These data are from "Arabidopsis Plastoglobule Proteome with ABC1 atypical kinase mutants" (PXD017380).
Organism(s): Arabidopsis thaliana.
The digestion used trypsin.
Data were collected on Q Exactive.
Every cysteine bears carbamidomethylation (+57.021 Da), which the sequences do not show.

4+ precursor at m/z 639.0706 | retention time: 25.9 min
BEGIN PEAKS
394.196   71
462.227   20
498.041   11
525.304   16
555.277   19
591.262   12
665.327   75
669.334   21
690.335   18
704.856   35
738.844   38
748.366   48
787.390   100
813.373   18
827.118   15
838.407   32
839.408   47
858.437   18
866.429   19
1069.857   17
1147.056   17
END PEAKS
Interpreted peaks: y_7^2 = 394.196; y_4 = 462.227; int(PVEKA) = 525.304; b_5 = 555.277; y_5 = 591.262; b_12^2 = 669.334; y_6 = 690.335; b_13^2 = 704.856; b_14^2 = 748.366; y_7 = 787.390; b_7 = 813.373; b_16-H2O^2 = 839.408; y_8 = 858.437
Assignment: KPEAEEEKPAVEASVTAPVEKADE
ID confidence: good
Other contenders: none in contention
Modifications: none; Theoretical neutral mass: 2552.2494 Da; Error: +1.5 ppm; Explained intensity: 66%; Bond coverage: 10 of 23